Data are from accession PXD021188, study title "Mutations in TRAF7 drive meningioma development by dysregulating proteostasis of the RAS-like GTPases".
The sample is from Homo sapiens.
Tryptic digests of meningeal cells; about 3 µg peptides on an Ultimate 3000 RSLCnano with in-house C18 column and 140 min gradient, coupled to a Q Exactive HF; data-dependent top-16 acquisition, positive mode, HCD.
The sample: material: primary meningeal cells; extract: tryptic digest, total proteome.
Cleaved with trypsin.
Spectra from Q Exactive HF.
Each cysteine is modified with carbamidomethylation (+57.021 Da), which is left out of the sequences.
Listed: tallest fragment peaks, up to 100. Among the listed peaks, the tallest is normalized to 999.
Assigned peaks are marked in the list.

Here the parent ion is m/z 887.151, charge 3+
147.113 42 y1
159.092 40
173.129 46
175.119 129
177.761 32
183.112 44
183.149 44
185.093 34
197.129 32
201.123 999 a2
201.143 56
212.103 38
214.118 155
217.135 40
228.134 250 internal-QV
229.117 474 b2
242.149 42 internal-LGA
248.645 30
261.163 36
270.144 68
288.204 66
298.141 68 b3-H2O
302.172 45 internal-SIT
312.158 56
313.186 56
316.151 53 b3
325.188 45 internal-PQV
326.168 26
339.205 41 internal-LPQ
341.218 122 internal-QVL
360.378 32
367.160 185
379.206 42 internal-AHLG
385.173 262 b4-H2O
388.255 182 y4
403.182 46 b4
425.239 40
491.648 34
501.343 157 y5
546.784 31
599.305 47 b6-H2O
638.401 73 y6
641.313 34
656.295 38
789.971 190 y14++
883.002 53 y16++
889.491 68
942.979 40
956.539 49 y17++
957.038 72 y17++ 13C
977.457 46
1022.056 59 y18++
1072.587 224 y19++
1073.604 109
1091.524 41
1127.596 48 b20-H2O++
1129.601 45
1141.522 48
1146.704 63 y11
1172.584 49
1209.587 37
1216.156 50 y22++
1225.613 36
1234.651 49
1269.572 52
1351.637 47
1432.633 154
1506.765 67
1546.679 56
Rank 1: DISSITMFADYRLPQVLAHLGALK (99%)
Formula: C121H195N31O34S | Calculated monoisotopic mass: 2658.4203 Da | Intensity explained: 62% | Bond coverage: 13 of 23 | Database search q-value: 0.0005 | Source protein: Queuosine 5'-phosphate N-glycosylase/hydrolase (QNG1, Q5T6V5) | Residues: 230-253 | Species: Homo sapiens | Precursor neutral mass: 2658.431 Da | Order taken from the database: D1-I2, A9-D10, Y11-L13, P14-A18, G21-L23